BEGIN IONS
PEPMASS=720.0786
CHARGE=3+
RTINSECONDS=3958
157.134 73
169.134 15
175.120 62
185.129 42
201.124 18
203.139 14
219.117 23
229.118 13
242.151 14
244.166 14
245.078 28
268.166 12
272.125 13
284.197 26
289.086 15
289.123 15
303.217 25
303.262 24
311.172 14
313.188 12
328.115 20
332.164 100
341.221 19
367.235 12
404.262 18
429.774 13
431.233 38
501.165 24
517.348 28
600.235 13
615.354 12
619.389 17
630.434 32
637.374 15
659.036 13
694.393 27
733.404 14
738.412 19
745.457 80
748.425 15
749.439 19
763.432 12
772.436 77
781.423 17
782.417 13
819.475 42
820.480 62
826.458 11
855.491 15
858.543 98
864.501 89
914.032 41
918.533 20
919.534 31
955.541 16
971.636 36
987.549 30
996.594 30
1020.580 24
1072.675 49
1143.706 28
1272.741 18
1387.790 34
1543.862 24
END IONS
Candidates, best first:
* AIM(+15.99)VK(+56.03)GVDEATIIDILTKR - probable, 90%
Mods: oxidation on M3 and propionylation on K5; Formula: C95H168N24O30S; Calculated mass: 2157.2079 Da; Error: +2.8 ppm; Share of listed intensity explained: 68%; Protein match: Annexin A1 (ANXA1, P04083); Observed mass: 2157.214 Da; Order not shown by the fragments: A1-I2, G6-V7
Marked peaks: a2 at 157.134, y1 at 175.120, b2 at 185.129, int. ID-CO at 201.124, int. ID at 229.118, int. K(+56.03)G at 242.151, int. DE at 245.078, b3-CH4SO at 268.166, int. GVD at 272.125, int. VK(+56.03) at 284.197, y2 at 303.217, b3 at 332.164, int. VK(+56.03)G at 341.221, b4-CH4SO at 367.235, y3 at 404.262, y7 2+ at 429.774, b4 at 431.233, y4 at 517.348, b5 at 615.354, y5 at 630.434, y12 2+ at 694.393, y6 at 745.457, y14-H2O 2+ at 763.432, y14 2+ at 772.436, y15-H2O 2+ at 855.491, y7 at 858.543, y15 2+ at 864.501, y16 2+ at 914.032, y8 at 971.636, y17 2+ at 987.549, y9 at 1072.675, y10 at 1143.706, y11 at 1272.741, y12 at 1387.790, y14 at 1543.862

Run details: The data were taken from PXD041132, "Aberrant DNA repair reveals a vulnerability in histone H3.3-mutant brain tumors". Biological source: Homo sapiens. Total extracts run on SDS-PAGE; histone and SNAP-H3.3 bands excised, propionylated, trypsin digested, C8 StageTip cleaned; C18 nanoLC 50-min gradient, Q Exactive HF DDA top10. Enzyme: trypsin. Spectra were recorded on Q Exactive HF using HCD fragmentation.